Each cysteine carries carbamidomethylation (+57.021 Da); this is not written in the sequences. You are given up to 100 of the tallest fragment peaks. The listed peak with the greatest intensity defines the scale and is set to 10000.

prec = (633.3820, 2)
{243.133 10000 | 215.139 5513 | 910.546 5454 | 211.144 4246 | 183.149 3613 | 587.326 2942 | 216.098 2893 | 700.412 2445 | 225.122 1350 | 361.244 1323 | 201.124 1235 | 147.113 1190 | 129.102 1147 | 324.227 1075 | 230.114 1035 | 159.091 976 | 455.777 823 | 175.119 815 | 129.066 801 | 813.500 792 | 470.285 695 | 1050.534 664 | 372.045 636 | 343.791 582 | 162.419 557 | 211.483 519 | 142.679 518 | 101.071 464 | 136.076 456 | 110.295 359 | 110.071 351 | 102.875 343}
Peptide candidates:
#1 ELLPLIGQNLR - high
Elemental formula: C57H100N16O16
Theoretical neutral mass: 1264.7503 Da
Precursor mass error: -0.7 ppm
Backbone bonds with an ion: 6 of 10
Neutral mass: 1264.749 Da
Residues the ladder does not order: E1-L2, G7-L10
Interpreted peaks:
101.071 Q immonium
175.119 y1
183.149 internal-LP-CO
211.144 internal-LP
215.139 a2
225.122 b2-H2O
243.133 b2
324.227 internal-LLP
455.777 y8++
587.326 y5
700.412 y6
813.500 y7
910.546 y8

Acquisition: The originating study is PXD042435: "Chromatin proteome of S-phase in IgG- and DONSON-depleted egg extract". The sample was sourced from Xenopus laevis. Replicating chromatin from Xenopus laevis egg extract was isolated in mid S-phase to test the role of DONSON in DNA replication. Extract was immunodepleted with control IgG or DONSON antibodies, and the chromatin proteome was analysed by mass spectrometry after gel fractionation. Conditions of this sample: material: egg extract replicating chromatin; fraction: band 06. The digestion used trypsin. The spectra were recorded on Orbitrap Fusion Lumos.